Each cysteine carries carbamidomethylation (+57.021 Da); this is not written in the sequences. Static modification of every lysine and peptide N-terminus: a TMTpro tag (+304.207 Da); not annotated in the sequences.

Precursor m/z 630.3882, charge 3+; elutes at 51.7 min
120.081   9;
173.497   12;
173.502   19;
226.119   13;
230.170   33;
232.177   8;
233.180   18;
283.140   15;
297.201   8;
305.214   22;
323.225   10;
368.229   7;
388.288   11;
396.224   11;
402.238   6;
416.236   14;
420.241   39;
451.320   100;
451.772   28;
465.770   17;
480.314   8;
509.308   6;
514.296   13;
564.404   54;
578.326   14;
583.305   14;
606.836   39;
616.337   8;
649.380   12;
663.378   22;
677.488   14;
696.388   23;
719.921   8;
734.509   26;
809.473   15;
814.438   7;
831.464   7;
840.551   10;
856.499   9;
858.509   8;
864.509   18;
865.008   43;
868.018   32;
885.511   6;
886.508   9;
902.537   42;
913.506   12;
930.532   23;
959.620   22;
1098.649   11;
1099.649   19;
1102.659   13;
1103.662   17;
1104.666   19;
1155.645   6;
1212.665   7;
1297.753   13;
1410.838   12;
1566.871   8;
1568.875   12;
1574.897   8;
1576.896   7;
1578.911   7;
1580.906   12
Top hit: DRGPTVPQGLLK 99%
Molecular formula: C72[13C]14H147N19[15N]4O23
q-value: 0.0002
Measured neutral mass: 1888.143 Da
Order not fixed by the main ion series: R2-T5
Explained peaks: 226.12 internal PQ, 283.14 internal PQG, 305.21 tag ion, 396.22 internal PQGL, 416.24 b5²⁺, 420.24 b1, 451.32 y1, 465.77 b6²⁺, 480.31 y6²⁺, 509.31 internal PQGLL, 514.30 b7²⁺, 564.40 y2, 578.33 b8²⁺, 606.84 b9²⁺, 616.34 b3-NH3, 663.38 b10²⁺, 677.49 y3, 719.92 b11²⁺, 734.51 y4, 814.44 b5-NH3, 831.46 b5, 902.54 a6, 913.51 b6-NH3, 930.53 b6, 959.62 y6, 1155.65 b8, 1212.67 b9

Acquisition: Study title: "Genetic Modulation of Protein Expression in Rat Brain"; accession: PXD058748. Species: Rattus norvegicus. Conditions of this sample: material: whole brain. Proteolysis was carried out with trypsin. Spectra from Orbitrap Fusion, fragmentation method HCD.